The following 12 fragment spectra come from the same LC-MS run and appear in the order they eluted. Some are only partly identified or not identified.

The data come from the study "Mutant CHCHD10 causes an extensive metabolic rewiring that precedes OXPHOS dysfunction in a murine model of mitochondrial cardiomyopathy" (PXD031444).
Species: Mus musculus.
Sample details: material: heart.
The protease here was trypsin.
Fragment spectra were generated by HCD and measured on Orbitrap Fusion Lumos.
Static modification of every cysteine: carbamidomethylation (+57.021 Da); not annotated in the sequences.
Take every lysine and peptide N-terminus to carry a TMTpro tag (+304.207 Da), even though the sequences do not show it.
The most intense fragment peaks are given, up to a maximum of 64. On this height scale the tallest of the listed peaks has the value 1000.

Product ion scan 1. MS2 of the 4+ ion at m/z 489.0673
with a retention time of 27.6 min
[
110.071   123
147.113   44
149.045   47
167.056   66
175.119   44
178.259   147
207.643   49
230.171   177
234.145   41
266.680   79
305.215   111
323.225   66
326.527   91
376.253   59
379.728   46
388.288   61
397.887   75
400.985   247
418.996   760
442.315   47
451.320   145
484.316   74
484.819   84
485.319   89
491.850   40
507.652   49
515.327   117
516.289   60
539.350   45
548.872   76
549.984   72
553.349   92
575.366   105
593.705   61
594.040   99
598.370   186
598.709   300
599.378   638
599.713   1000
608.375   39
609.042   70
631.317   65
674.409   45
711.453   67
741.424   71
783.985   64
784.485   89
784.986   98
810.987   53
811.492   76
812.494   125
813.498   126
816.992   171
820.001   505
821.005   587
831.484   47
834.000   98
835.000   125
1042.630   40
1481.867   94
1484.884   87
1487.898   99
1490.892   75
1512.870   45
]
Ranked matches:
1) ARPEVNVKK | 0.90
PTMs: only the fixed ones
Mass error: +2.5 ppm
Cleavages seen: 7 of 8
Marked peaks:
266.680  b2++
305.215  tag ion
376.253  b1+
379.728  b4++
442.315  y2++
451.320  y1+
491.850  y3++
515.327  b2-NH3+
548.872  y4++
711.453  y7++
741.424  b4-NH3+

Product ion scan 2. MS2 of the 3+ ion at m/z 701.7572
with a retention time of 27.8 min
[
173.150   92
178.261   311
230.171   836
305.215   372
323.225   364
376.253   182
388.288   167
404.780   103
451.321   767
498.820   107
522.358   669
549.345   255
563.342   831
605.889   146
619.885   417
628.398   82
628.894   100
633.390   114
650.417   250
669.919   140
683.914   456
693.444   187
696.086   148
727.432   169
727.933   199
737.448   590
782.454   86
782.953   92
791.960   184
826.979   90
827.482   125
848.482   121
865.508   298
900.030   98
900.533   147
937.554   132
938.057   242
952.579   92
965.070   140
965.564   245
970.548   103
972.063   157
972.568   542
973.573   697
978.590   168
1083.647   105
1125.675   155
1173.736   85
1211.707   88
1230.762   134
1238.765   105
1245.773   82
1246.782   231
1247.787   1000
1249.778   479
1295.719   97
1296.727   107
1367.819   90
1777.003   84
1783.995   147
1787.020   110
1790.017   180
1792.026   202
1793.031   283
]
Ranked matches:
1) AKTSEIQSQAK | 0.99
PTMs: only the fixed ones
Mass error: -0.9 ppm
Cleavages seen: 9 of 10
Marked peaks:
305.215  tag ion
376.253  b1+
404.780  b2++
451.321  y1+
498.820  b4++
522.358  y2+
563.342  b5++
619.885  b6++
633.390  y3-NH3+
650.417  y3+
683.914  b7++
696.086  parent-NH3+++
727.432  b8++
727.933  b8++ isotope
737.448  y4+
782.454  b9-H2O++
782.953  b9-NH3++
826.979  b10++
827.482  b10++ isotope
848.482  y5-NH3+
865.508  y5+
978.590  y6+
1125.675  b5+
1238.765  b6+
1295.719  y9+
1296.727  y9+ isotope

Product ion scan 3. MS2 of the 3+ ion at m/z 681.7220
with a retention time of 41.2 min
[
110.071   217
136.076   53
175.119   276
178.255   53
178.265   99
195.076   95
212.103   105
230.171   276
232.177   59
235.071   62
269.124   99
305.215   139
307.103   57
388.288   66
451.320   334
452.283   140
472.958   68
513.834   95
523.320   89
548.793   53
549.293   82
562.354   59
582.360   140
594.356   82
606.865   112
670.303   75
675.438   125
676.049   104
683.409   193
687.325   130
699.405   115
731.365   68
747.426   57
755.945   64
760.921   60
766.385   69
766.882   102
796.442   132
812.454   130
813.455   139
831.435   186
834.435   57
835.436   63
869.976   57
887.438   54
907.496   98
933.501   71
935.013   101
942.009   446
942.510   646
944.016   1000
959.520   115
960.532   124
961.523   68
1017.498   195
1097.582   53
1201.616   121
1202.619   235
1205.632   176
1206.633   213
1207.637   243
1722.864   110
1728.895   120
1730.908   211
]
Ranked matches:
1) FAAKGEGQLSAAER | 0.99
PTMs: only the fixed ones
Mass error: +1.8 ppm
Cleavages seen: 8 of 13
Marked peaks:
175.119  y1+
305.215  tag ion
452.283  b1+
513.834  b4++
523.320  b2+
594.356  b3+
606.865  b6++
676.049  parent-NH3+++
699.405  b8++
755.945  b9++
760.921  y12++
796.442  y13++
831.435  y8+
1017.498  y10+
Likely also present: GLSLPPACSR [z=2] - b3+ 562.354, b4+ 675.438, y6+ 687.325, y8+ 887.438

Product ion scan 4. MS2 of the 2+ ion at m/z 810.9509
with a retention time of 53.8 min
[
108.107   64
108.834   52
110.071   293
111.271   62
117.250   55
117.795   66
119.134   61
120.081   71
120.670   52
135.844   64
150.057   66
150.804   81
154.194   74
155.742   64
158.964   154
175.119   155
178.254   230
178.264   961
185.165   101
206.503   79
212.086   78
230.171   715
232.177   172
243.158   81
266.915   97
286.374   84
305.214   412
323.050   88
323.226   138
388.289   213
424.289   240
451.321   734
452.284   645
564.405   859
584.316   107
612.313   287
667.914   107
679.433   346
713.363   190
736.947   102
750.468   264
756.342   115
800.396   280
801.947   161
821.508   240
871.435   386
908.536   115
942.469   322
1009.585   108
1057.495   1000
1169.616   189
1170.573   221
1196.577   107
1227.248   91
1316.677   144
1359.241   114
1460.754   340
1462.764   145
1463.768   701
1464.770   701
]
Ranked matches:
1) FCTSAADLK | 0.99
PTMs: only the fixed ones
Mass error: +2.1 ppm
Cleavages seen: 8 of 8
Marked peaks:
120.081  imm(F)
305.214  tag ion
424.289  a1+
451.321  y1+
452.284  b1+
564.405  y2+
584.316  a2+
612.313  b2+
679.433  y3+
713.363  b3+
750.468  y4+
800.396  b4+
801.947  parent-H2O++
821.508  y5+
871.435  b5+
908.536  y6+
942.469  b6+
1009.585  y7+
1057.495  b7+
1169.616  y8+
1170.573  b8+

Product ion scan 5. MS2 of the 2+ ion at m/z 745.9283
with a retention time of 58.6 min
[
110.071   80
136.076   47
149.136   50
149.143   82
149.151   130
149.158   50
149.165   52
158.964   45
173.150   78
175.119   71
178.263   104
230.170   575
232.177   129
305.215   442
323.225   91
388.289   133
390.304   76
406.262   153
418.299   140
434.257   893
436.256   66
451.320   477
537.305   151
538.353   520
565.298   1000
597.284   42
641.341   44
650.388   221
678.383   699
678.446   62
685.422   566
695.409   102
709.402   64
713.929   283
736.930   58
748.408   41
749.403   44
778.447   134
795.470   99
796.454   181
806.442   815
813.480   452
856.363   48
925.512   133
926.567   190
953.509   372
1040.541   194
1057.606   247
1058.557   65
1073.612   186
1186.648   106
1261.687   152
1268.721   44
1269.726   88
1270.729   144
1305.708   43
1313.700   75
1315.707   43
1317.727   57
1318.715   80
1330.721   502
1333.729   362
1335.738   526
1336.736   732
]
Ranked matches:
1) EMIQFSK | 0.99
PTMs: only the fixed ones
Mass error: -2.6 ppm
Cleavages seen: 6 of 6
Marked peaks:
305.215  tag ion
406.262  a1+
434.257  b1+
451.320  y1+
537.305  a2+
538.353  y2+
565.298  b2+
650.388  a3+
678.383  b3+
685.422  y3+
736.930  parent-H2O++
778.447  a4+
795.470  y4-H2O+
796.454  y4-NH3+
806.442  b4+
813.480  y4+
925.512  a5+
926.567  y5+
953.509  b5+
1040.541  b6+
1057.606  y6+

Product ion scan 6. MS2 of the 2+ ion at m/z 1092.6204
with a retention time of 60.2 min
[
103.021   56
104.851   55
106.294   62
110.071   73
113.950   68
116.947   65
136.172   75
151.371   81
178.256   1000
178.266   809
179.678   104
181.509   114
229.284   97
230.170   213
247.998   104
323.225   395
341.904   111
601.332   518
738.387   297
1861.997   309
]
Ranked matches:
1) TGIGSGLSLSGIVHPELSR | 0.60
Marked peaks:
110.071  imm(H)
601.332  y5+
738.387  y6+

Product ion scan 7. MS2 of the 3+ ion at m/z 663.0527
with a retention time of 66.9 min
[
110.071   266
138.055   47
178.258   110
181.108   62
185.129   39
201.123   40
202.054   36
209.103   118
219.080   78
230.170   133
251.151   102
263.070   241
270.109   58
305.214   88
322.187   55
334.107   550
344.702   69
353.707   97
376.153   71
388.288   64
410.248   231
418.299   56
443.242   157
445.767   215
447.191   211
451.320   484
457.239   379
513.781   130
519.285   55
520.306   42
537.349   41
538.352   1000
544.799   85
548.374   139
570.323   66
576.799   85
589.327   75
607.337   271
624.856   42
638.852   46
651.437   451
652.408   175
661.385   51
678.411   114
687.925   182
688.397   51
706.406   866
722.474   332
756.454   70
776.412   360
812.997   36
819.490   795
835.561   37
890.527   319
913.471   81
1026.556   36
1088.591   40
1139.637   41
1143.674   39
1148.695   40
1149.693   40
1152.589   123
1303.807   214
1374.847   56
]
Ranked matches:
1) TNSVIAM(+15.99)DLAISK | 0.99
PTMs: oxidation on M7
Mass error: +2.3 ppm
Cleavages seen: 10 of 12
Marked peaks:
185.129  int. IA
201.123  int. IS
219.080  int. AM(+15.99)
263.070  int. M(+15.99)D
305.214  tag ion
334.107  int. AM(+15.99)D
376.153  int. M(+15.99)DL
447.191  int. IAM(+15.99)D
451.320  y1+
520.306  b2+
538.352  y2+
589.327  b3-H2O+
607.337  b3+
651.437  y3+
678.411  a4+
688.397  b4-H2O+
706.406  b4+
722.474  y4+
819.490  b5+
835.561  y5+
890.527  b6+
1088.591  b8-CH4SO+
1152.589  b8+
Likely also present: LNEDHLLHAPEFIIKPR [z=4] - b3+ 661.385, b4+ 776.412, b5+ 913.471, b6+ 1026.556, b7+ 1139.637, y8+ 1303.807, y9+ 1374.847

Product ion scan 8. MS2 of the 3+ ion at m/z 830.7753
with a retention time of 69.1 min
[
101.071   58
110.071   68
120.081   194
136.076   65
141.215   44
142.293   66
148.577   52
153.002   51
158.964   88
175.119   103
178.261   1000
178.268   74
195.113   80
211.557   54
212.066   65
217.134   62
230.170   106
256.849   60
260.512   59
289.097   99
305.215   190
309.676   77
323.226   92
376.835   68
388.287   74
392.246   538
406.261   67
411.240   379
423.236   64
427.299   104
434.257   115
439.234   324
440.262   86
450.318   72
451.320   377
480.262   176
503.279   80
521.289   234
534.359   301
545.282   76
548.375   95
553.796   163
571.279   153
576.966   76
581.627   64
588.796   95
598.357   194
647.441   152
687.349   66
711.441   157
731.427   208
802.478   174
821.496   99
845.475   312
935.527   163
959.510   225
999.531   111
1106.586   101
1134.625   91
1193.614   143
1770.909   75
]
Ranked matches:
1) ESPLNNFSVAQCQLM(+15.99)K | 0.99
PTMs: oxidation on M15
Mass error: +5.5 ppm
Cleavages seen: 11 of 15
Marked peaks:
101.071  imm(Q)
120.081  imm(F)
305.215  tag ion
406.261  a1+
434.257  b1+
439.234  int. PLNN
451.320  y1+
503.279  b2-H2O+
521.289  b2+
534.359  y2-CH4SO+
598.357  y2+
647.441  y3-CH4SO+
711.441  y3+
731.427  b4+
845.475  b5+
935.527  y5-CH4SO+
959.510  b6+
999.531  y5+
1106.586  b7+
1134.625  y7-CH4SO+
1193.614  b8+

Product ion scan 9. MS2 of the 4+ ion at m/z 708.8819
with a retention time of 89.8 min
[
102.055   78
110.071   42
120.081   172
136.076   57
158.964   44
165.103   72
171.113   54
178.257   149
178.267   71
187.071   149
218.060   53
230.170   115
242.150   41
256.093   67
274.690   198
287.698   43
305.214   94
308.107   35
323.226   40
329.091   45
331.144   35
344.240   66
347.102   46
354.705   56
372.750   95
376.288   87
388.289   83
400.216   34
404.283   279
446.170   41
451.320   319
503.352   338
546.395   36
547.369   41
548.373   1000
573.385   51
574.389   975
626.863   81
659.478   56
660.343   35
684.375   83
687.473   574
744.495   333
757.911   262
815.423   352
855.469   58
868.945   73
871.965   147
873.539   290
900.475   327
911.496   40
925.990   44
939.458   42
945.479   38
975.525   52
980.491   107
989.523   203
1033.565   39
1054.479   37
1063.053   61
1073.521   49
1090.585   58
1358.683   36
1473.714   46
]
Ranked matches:
1) VVAIGECGLDFDRLQFCPK | 0.99
PTMs: only the fixed ones
Mass error: +0.9 ppm
Cleavages seen: 17 of 18
Marked peaks:
102.055  imm(E)
120.081  imm(F)
171.113  int. VA
187.071  int. GE
218.060  int. CG
242.150  int. LQ
274.690  y2++
305.214  tag ion
308.107  int. FC
329.091  int. GEC-H2O
331.144  int. CGL
347.102  int. GEC
354.705  y3++
376.288  a1+
404.283  b1+
446.170  int. CGLD
451.320  y1+
503.352  b2+
546.395  a3+
548.373  y2+
574.389  b3+
626.863  y7++
659.478  a4+
684.375  y8++
687.473  b4+
744.495  b5+
757.911  y9++
815.423  y10++
855.469  y4+
868.945  b13++
871.965  y11++
873.539  b6+
900.475  y12++
980.491  y13++
989.523  b15++
1033.565  b7+
1063.053  b16++
1073.521  y15++
1090.585  b8+

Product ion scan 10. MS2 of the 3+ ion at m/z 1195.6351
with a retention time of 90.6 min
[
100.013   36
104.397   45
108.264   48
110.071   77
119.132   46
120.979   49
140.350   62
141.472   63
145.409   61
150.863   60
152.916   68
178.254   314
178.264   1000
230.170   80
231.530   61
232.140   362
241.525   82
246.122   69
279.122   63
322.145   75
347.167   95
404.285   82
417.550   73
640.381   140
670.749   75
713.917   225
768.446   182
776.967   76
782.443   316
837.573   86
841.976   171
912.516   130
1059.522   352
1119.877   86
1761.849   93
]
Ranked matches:
1) VDDKVNFHFILFNNVDGHLYELDGR | 0.90
PTMs: only the fixed ones
Mass error: +3.5 ppm
Cleavages seen: 8 of 24
Marked peaks:
110.071  imm(H)
232.140  y2+
347.167  y3+
404.285  b1+
640.381  b6++
713.917  b7++
782.443  b8++
912.516  b10++
1059.522  y9+
1761.849  y15+

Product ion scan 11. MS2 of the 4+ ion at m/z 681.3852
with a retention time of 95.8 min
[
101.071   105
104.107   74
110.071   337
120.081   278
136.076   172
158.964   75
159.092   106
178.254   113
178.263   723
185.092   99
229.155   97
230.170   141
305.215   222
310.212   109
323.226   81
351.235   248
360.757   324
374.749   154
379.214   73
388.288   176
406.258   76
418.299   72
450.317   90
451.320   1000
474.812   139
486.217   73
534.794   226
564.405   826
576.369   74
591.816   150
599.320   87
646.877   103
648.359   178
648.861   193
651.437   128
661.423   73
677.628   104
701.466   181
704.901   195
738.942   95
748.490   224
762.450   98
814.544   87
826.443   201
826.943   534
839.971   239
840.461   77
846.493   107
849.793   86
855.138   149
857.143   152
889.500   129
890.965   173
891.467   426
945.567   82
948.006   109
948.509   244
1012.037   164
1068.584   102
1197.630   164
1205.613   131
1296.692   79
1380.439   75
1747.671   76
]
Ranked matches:
1) TRPFFDNLLQDELQHLK | 0.99
PTMs: only the fixed ones
Mass error: +0.6 ppm
Cleavages seen: 10 of 16
Marked peaks:
101.071  imm(Q)
110.071  imm(H)
120.081  imm(F)
305.215  tag ion
351.235  y3++
406.258  b1+
451.320  y1+
486.217  int. LQDE
534.794  b6++
564.405  y2+
591.816  b7++
648.359  b8++
648.861  y8-H2O++
701.466  y3+
704.901  b9++
762.450  y10-NH3++
826.443  b11++
890.965  b12++
1068.584  b6+

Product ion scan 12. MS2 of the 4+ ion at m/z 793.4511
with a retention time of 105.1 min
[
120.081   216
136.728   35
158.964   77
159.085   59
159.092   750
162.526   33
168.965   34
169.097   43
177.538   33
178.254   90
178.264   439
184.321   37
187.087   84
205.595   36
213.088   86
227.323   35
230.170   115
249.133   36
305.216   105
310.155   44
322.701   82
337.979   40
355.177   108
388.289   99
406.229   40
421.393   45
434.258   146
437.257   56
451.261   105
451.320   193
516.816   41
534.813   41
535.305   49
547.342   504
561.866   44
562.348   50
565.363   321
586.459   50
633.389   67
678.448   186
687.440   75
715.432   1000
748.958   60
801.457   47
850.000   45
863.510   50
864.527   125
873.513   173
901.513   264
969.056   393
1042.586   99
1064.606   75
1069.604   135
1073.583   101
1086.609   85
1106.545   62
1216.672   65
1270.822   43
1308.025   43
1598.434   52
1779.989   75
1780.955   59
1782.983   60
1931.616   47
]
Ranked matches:
1) ELPAWVSFPDVEKAEWLNK | 0.99
PTMs: only the fixed ones
Mass error: +3.8 ppm
Cleavages seen: 12 of 18
Marked peaks:
120.081  imm(F)
159.092  imm(W)
169.097  int. PA
213.088  int. PD
305.216  tag ion
355.177  int. PAW
434.258  b1+
451.320  y1+
547.342  b2+
565.363  y2+
633.389  int. EKA
678.448  y3+
687.440  a4+
715.432  b4+
748.958  y7++
864.527  y4+
873.513  a5+
901.513  b5+
969.056  y11++
1042.586  y12++
1064.606  y6+
1069.604  b7-H2O+
1216.672  b8-H2O+